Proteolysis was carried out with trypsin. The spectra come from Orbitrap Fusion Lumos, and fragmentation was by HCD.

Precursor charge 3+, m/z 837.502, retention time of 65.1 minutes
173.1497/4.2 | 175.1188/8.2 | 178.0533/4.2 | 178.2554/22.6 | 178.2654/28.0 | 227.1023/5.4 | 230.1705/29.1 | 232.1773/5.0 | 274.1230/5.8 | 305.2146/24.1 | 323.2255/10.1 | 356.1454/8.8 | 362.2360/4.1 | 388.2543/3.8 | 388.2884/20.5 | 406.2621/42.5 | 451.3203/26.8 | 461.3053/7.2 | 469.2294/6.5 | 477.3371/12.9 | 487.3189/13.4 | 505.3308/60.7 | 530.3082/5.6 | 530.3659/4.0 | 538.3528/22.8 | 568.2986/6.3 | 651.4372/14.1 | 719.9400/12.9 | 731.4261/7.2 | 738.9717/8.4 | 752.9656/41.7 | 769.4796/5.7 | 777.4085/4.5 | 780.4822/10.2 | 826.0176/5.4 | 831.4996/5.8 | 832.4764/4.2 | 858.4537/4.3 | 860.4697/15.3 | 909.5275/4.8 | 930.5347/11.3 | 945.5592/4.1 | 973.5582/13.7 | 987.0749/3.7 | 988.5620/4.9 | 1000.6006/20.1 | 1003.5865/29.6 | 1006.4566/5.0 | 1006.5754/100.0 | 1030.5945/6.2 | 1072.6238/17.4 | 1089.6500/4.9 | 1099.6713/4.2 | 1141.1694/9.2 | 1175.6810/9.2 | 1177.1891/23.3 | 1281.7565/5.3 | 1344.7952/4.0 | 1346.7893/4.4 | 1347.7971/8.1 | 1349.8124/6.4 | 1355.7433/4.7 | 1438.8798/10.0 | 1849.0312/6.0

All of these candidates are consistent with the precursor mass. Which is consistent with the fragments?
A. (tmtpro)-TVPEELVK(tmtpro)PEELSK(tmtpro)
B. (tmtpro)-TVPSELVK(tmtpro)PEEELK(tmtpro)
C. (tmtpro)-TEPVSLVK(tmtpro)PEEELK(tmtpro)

Candidate A.

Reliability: 99%
Ion assignments: {"451.3203": "y1", "538.3528": "y2", "651.4372": "y3", "780.4822": "y4", "909.5275": "y5", "1006.5754": "y6", "1438.8798": "y7", "719.9400": "y7²⁺", "769.4796": "y8²⁺", "826.0176": "y9²⁺", "1003.5865": "y12²⁺", "406.2621": "b1", "505.3308": "b2", "731.4261": "b4", "860.4697": "b5", "973.5582": "b6", "1072.6238": "b7", "752.9656": "b8²⁺", "930.5347": "b11²⁺", "987.0749": "b12²⁺", "1030.5945": "b13²⁺", "988.5620": "y6-H2O", "487.3189": "b2-H2O", "477.3371": "a2", "832.4764": "a5", "945.5592": "a6", "831.4996": "p-H2O³⁺", "227.1023": "PE internal", "356.1454": "PEE internal", "469.2294": "PEEL internal", "530.3659": "K(tmtpro)P internal", "568.2986": "PEELV internal", "1000.6006": "PEELVK(tmtpro) internal", "305.2146": "whole tag"}